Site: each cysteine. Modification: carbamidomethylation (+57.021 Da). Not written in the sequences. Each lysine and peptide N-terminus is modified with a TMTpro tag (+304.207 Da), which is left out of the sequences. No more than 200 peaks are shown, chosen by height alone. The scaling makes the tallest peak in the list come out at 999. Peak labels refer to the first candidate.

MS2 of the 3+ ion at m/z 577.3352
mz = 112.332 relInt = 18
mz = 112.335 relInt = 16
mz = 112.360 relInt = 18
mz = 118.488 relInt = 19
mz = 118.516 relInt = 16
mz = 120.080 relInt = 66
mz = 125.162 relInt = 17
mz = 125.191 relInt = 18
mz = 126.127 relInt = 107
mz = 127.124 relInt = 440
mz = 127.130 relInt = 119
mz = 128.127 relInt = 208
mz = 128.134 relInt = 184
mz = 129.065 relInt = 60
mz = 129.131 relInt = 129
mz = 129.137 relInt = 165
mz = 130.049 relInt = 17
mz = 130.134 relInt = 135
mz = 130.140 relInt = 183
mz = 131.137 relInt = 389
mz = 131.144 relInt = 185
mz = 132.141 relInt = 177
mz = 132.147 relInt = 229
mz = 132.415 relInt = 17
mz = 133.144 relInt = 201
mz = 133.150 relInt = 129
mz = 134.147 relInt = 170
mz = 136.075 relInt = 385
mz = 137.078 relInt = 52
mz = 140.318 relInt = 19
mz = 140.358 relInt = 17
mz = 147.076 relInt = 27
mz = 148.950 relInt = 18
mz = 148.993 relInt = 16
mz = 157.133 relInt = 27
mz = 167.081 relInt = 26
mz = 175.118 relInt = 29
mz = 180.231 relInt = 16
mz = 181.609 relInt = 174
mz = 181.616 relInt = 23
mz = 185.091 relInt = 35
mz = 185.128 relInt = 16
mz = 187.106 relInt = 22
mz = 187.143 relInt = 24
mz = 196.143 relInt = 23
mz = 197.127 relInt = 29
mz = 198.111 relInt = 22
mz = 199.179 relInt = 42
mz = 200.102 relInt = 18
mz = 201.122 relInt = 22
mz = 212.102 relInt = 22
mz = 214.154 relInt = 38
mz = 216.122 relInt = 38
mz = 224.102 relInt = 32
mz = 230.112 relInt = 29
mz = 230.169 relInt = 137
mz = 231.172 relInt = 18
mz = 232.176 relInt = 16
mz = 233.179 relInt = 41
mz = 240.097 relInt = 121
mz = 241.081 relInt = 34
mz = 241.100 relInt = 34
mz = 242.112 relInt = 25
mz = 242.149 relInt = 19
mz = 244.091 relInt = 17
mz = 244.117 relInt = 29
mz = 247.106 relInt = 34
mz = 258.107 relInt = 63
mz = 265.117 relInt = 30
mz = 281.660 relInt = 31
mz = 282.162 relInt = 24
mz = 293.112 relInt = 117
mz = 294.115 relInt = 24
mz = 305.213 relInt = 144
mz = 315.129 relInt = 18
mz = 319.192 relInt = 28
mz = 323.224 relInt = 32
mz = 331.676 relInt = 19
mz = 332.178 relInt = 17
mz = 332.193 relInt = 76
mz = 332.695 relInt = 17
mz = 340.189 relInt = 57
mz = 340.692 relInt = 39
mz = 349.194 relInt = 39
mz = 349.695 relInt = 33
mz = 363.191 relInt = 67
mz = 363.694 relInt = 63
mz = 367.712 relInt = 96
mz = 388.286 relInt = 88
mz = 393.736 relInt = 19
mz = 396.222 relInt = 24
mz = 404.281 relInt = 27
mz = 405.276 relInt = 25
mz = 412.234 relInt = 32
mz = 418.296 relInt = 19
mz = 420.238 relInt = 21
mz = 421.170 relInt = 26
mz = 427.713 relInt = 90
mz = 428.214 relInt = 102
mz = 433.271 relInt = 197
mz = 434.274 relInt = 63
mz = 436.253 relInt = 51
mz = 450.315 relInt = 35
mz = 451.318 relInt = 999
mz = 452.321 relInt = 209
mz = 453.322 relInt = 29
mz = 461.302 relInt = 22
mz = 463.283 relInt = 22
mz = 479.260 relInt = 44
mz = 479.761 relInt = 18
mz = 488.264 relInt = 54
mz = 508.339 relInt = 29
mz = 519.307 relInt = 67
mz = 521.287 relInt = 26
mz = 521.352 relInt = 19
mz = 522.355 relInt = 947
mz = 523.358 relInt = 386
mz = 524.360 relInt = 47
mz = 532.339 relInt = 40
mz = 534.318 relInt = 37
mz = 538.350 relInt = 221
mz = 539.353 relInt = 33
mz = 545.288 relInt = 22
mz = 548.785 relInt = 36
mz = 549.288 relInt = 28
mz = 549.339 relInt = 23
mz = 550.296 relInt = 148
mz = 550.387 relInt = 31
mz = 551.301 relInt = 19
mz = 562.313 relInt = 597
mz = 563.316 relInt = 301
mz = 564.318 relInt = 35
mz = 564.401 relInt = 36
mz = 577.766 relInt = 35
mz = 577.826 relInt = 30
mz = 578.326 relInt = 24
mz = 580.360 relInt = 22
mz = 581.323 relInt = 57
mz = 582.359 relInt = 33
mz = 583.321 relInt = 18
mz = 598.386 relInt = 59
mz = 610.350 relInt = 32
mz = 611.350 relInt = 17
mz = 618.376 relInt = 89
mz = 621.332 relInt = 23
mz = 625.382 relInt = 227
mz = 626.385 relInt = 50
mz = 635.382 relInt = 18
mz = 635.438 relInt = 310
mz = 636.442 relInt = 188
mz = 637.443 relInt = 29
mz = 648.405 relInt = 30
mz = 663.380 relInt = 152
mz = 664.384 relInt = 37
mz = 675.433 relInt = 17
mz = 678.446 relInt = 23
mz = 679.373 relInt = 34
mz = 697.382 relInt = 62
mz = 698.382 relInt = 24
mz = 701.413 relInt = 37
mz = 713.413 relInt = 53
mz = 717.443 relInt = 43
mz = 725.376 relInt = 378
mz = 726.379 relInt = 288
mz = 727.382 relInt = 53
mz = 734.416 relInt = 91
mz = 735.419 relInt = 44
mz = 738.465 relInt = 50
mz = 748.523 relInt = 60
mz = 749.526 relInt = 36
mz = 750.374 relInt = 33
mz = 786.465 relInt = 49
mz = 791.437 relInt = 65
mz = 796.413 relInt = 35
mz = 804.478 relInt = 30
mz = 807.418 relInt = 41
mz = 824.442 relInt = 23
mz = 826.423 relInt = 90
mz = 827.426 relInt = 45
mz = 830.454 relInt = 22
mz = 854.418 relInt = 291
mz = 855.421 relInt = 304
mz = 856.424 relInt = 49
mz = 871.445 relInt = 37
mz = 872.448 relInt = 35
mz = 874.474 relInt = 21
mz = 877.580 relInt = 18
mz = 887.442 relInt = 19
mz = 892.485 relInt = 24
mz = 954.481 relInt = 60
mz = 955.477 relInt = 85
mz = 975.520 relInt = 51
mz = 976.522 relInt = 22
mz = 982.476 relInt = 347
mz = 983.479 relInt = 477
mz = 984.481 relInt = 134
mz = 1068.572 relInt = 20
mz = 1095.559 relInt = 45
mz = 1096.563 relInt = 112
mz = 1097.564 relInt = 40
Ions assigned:
y1 +K	451.318
y2 +A	522.355
y3 +I	635.438
y4 +L	748.523
b1 +Q	433.271
b2 +E	562.313
b3 +Y	725.376
b4 +E	854.418
b5 +Q	982.476
b6 +L	1095.559
b2-NH3	545.288
a1	405.276
a2	534.318
a3	697.382
a4	826.423
a5	954.481
internal IA-CO	157.133
internal IA	185.128
internal QL-CO	214.154
internal EQ-CO	230.112
internal EQ-H2O	240.097
internal QL	242.149
internal EQ	258.107
internal EY-CO	265.117
internal EY	293.112
internal YEQ	421.170
imm. Y	136.075
cleaved tag	305.213
reporter ion	126.127
reporter ion	127.124
reporter ion	127.130
reporter ion	128.127
reporter ion	128.134
reporter ion	129.131
reporter ion	129.137
reporter ion	130.134
reporter ion	130.140
reporter ion	131.137
reporter ion	131.144
reporter ion	132.141
reporter ion	132.147
reporter ion	133.144
reporter ion	133.150
reporter ion	134.147
imm. Y isotope	137.078
internal EQ-H2O isotope	241.100
internal EY isotope	294.115
b1 isotope	434.274
y1 isotope	452.321
y1 2nd isotope	453.322
y2 isotope	523.358
y2 2nd isotope	524.360
b2 isotope	563.316
b2 2nd isotope	564.318
y3 isotope	636.442
y3 2nd isotope	637.443
a3 isotope	698.382
b3 isotope	726.379
b3 2nd isotope	727.382
y4 isotope	749.526
a4 isotope	827.426
b4 isotope	855.421
b4 2nd isotope	856.424
Peptide call: QEYEQLIAK - 99%
Modified residues: only the fixed ones
Chemical formula: C66[13C]14H130N14[15N]4O23
Explained intensity: 64%
Cleavages seen: 8 of 8
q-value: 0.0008
Protein match: Keratin, type I cytoskeletal 9 (KRT9, P35527)
Measured neutral mass: 1728.984 Da
Residues the ladder does not order: none

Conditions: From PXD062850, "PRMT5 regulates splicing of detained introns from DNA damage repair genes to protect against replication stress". The sample comes from Homo sapiens. Sample conditions: material: Merkel cell carcinoma cells. The protease used was trypsin. MS/MS on Orbitrap Eclipse, fragmentation by HCD.